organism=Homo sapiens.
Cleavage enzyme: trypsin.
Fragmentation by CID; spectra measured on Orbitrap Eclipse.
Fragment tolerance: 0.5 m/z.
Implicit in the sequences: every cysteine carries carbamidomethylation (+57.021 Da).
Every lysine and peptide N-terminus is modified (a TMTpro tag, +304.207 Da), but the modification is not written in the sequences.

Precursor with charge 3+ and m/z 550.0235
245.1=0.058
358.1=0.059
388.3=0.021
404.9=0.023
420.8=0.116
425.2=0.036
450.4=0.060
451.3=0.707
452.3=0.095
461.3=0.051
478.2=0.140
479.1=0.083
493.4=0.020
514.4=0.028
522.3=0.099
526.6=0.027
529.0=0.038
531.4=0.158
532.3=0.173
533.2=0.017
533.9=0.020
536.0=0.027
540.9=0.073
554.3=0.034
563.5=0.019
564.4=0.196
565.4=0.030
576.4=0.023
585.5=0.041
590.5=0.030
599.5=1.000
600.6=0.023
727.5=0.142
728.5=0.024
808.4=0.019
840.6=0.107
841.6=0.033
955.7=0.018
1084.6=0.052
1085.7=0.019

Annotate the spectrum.
ion	m/z
y4(2+)	404.9
b5(2+)	420.8
y1	451.3
y1+i	452.3
y5(2+)	461.3
b6(2+)	478.2
b2	531.4
y2	564.4
y2+i	565.4
b8-H2O(2+)	590.5
b8(2+)	599.5
b4	727.5
b4+i	728.5
y4	808.4
b5	840.6
b5+i	841.6
b6	955.7
b7	1084.6
b7+i	1085.7

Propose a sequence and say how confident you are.
* IIPVLDEIK (0.99)

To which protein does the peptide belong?
Prominin-1 (PROM1, O43490), residues 249 to 257.

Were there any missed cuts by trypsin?
No site was missed.